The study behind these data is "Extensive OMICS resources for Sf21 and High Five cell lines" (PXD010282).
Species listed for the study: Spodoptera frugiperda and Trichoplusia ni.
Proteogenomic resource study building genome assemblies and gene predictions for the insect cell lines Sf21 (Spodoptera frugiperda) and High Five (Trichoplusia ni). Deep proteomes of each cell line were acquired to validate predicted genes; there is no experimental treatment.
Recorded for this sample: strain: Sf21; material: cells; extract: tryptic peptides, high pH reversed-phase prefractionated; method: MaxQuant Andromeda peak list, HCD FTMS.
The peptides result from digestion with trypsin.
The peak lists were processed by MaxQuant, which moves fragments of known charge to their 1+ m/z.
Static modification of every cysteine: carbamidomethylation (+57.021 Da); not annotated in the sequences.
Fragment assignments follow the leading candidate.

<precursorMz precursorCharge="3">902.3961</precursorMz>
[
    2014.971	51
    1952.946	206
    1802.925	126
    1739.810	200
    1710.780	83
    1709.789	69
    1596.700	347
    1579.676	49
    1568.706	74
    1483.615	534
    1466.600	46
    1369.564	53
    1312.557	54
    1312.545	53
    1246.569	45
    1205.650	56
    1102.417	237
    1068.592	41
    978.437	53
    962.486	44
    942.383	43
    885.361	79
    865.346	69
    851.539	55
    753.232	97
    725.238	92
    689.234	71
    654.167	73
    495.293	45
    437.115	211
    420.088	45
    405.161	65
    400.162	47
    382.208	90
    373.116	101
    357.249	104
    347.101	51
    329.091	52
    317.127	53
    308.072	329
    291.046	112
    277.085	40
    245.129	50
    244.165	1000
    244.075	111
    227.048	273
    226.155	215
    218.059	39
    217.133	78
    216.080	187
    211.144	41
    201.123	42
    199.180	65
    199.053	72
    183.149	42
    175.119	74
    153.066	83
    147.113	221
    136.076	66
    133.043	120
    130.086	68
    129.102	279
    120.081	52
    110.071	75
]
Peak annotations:
147.113 → y1 +K
244.165 → y2 +P
357.249 → y3 +I
851.539 → y8
1068.592 → y10 +GC
1205.650 → y11 +H
1952.946 → y17
308.072 → b2 +CM[+15.9949]
437.115 → b3 +E
654.167 → b5 +CG
753.232 → b6 +V
129.102 → y1-H2O
130.086 → y1-NH3
226.155 → y2-H2O
244.075 → b2-CH4SO
373.116 → b3-CH4SO
689.234 → b6-CH4SO
133.043 → a1
725.238 → a6
317.127 → internal CGV
329.091 → internal ECG-H2O
347.101 → internal ECG
382.208 → internal PLGN
405.161 → internal PFC
495.293 → internal PLGNI
110.071 → imm. H
120.081 → imm. F
Potential peptides:
#1 CM[+15.9949]ECGVPFCQSQHGCPLGNIIPK | 90%
Calculated mass: 2704.1688 Da | Observed mass: 2704.166 Da | Order taken from the database: C1-M2, C4-G5, P7-Q12, G14-C15, P16-I20